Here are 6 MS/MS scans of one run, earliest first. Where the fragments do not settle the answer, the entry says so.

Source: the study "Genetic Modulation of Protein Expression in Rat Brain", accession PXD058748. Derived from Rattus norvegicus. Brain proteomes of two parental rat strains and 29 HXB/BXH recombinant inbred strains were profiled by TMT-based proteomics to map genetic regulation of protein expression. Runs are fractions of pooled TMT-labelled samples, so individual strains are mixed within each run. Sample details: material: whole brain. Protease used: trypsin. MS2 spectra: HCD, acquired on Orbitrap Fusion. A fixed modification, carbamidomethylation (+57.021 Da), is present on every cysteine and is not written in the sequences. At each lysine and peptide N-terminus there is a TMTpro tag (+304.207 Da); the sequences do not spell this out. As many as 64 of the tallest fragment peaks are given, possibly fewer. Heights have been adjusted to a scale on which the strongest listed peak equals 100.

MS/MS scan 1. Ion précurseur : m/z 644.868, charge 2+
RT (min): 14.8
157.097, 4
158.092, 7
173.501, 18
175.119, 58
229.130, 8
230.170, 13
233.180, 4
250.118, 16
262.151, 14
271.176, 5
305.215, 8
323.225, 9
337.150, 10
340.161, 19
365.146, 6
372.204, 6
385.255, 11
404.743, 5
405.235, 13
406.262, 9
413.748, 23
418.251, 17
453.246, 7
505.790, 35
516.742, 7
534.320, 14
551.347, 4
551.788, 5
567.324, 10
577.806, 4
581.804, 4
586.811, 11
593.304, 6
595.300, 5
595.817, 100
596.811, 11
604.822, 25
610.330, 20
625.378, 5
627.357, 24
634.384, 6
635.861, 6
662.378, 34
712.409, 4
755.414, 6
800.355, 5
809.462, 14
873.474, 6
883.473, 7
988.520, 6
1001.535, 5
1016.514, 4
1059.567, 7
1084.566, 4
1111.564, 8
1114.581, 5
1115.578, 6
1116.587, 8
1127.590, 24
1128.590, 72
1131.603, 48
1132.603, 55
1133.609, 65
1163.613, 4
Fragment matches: 175.12 is y1 +R, 627.36 is y6, 755.41 is y7 +Q, 883.47 is y8 +Q, 406.26 is b1 +T, 534.32 is b2 +Q, 662.38 is b3 +Q, 873.47 is b6 +PGG, 1001.54 is b7 +Q, 158.09 is y1-NH3, 271.18 is y2-NH3, 610.33 is y6-NH3, 634.38 is a3, 635.86 is parent-H2O^2+, 340.16 is internal-QPGG, 453.25 is internal-PGGQL, 305.22 is tag ion
Suggested sequence: TQQPGGQLR
Probability correct: 99%
Share of listed intensity explained: 24%

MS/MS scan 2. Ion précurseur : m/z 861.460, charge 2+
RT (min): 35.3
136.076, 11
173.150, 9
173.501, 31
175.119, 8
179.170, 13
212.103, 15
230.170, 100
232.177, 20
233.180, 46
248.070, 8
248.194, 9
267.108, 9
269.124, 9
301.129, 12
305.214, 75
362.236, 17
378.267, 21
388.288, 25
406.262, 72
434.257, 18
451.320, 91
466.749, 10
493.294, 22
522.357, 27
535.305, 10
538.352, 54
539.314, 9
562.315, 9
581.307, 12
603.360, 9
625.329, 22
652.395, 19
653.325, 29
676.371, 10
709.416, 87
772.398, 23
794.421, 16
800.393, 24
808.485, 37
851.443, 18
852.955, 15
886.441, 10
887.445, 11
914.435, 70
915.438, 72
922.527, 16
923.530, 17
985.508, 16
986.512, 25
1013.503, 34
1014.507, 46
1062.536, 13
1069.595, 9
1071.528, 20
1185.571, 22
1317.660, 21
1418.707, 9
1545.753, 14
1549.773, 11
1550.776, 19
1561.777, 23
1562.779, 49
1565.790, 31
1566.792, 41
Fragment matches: 451.32 is y1 +K, 538.35 is y2 +S, 652.40 is y3 +N, 709.42 is y4 +G, 808.49 is y5 +V, 922.53 is y6 +N, 1069.60 is y7 +F, 535.31 is y7^2+, 406.26 is b1 +T, 493.29 is b2 +S, 653.33 is b3 +C, 800.39 is b4 +F, 914.44 is b5 +N, 1013.50 is b6 +V, 378.27 is a1, 625.33 is a3, 772.40 is a4, 886.44 is a5, 985.51 is a6, 852.96 is parent-NH3^2+, 305.21 is tag ion, 887.45 is a5 isotope, 915.44 is b5 isotope, 923.53 is y6 isotope
Suggested sequence: TSCFNVGNSK
Probability correct: 99%
Share of listed intensity explained: 51%

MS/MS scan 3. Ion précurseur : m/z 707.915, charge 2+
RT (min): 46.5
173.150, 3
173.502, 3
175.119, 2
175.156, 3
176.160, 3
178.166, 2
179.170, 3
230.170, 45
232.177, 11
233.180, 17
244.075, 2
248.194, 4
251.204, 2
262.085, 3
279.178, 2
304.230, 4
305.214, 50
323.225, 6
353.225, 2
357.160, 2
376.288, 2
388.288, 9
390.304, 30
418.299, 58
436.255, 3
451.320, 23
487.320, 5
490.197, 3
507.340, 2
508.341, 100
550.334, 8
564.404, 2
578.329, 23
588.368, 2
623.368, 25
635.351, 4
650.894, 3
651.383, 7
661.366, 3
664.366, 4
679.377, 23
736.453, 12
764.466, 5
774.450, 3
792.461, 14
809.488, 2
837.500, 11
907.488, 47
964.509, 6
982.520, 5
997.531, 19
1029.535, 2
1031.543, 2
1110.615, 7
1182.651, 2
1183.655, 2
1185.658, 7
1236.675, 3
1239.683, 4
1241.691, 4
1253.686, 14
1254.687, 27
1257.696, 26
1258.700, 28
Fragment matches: 451.32 is y1 +K, 508.34 is y2 +G, 623.37 is y3 +D, 736.45 is y4 +L, 837.50 is y5 +T, 997.53 is y6 +C, 418.30 is b1 +L, 578.33 is b2 +C, 679.38 is b3 +T, 792.46 is b4 +L, 907.49 is b5 +D, 964.51 is b6 +G, 661.37 is b3-H2O, 774.45 is b4-H2O, 390.30 is a1, 550.33 is a2, 651.38 is a3, 764.47 is a4, 244.08 is internal-CT-H2O, 262.09 is internal-CT, 490.20 is internal-CTLD, 305.21 is tag ion
Suggested sequence: LCTLDGK
Probability correct: 99%
Share of listed intensity explained: 62%

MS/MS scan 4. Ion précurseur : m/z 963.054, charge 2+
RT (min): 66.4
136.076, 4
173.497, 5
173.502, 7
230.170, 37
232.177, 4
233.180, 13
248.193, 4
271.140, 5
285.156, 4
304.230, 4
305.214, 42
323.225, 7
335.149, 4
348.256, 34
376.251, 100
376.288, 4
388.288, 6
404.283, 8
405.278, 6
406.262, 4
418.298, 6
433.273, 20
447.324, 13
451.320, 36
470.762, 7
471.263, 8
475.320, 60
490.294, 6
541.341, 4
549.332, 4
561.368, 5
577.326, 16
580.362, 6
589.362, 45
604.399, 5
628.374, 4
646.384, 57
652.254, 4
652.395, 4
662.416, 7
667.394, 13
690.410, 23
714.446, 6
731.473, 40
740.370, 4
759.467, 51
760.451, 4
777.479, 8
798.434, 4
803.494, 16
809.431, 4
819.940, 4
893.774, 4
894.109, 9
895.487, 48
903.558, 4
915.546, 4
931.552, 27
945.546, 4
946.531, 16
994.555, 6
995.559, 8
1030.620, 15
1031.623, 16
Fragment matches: 451.32 is y1 +K, 580.36 is y2 +E, 667.39 is y3 +S, 798.43 is y4 +M, 895.49 is y5 +P, 994.56 is y6 +V, 433.27 is b1 +Q, 490.29 is b2 +G, 577.33 is b3 +S, 690.41 is b4 +L, 803.49 is b5 +I, 931.55 is b6 +Q, 1030.62 is b7 +V, 405.28 is a1, 549.33 is a3, 662.42 is a4, 903.56 is a6, 305.21 is tag ion, 1031.62 is b7 isotope
Suggested sequence: QGSLIQVPMSEK
Probability correct: 99%
Share of listed intensity explained: 33%

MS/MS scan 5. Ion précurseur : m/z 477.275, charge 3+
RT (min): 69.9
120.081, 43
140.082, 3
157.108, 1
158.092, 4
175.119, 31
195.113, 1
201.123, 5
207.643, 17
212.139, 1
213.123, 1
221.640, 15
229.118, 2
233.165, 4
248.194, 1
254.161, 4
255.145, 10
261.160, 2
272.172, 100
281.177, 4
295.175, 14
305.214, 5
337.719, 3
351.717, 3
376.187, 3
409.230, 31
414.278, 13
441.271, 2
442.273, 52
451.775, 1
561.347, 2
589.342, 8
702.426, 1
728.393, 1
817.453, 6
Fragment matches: 175.12 is y1 +R, 272.17 is y2 +P, 728.39 is y6, 442.27 is b1 +H, 221.64 is b1^2+, 589.34 is b2 +F, 295.18 is b2^2+, 702.43 is b3 +L, 351.72 is b3^2+, 817.45 is b4 +D, 409.23 is b4^2+, 157.11 is y1-H2O, 158.09 is y1-NH3, 254.16 is y2-H2O, 255.15 is y2-NH3, 414.28 is a1, 561.35 is a2, 201.12 is internal-LD-CO, 229.12 is internal-LD, 233.17 is internal-FL-CO, 261.16 is internal-FL, 376.19 is internal-FLD, 120.08 is imm F, 305.21 is tag ion
Suggested sequence: HFLDIIDPR
Probability correct: 99%
Share of listed intensity explained: 91%

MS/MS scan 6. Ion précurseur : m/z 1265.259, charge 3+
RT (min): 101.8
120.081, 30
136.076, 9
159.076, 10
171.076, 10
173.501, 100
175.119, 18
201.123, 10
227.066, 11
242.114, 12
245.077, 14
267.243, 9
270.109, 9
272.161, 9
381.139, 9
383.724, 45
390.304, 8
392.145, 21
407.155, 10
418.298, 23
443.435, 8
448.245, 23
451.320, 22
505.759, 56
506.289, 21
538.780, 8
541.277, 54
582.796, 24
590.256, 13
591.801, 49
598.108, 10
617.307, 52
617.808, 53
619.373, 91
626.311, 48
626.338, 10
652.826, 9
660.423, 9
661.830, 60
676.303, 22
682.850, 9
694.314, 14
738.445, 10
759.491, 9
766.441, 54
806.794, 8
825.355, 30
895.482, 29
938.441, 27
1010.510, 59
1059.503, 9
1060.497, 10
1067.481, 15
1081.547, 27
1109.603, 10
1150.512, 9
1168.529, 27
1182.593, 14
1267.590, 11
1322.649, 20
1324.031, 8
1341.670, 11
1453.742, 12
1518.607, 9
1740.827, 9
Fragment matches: 175.12 is y1 +R, 506.29 is b2 +SN, 619.37 is b3 +L, 766.44 is b4 +F, 895.48 is b5 +E, 1010.51 is b6 +D, 1081.55 is b7 +A, 1182.59 is b8 +T, 1453.74 is b11 +SAL, 825.36 is y7-CH4SO, 938.44 is y8-CH4SO, 1067.48 is y9-CH4SO, 1168.53 is y10-CH4SO, 1267.59 is y11-CH4SO, 1322.65 is b10-H2O, 738.45 is a4, 272.16 is internal-SAL, 392.15 is internal-FED, 407.16 is internal-YEN, 120.08 is imm F, 136.08 is imm Y
Suggested sequence: SNLFEDATSALVTGQSYENMVTEIM[Oxidation]SMGYER
Probability correct: 40%
Could also be: SNLFEDATSALVTGQSYENM[Oxidation]VTEIMSMGYER 25%; SNLFEDATSALVTGQSYENMVTEIMSM[Oxidation]GYER 25%
The doubt is over which residue is modified.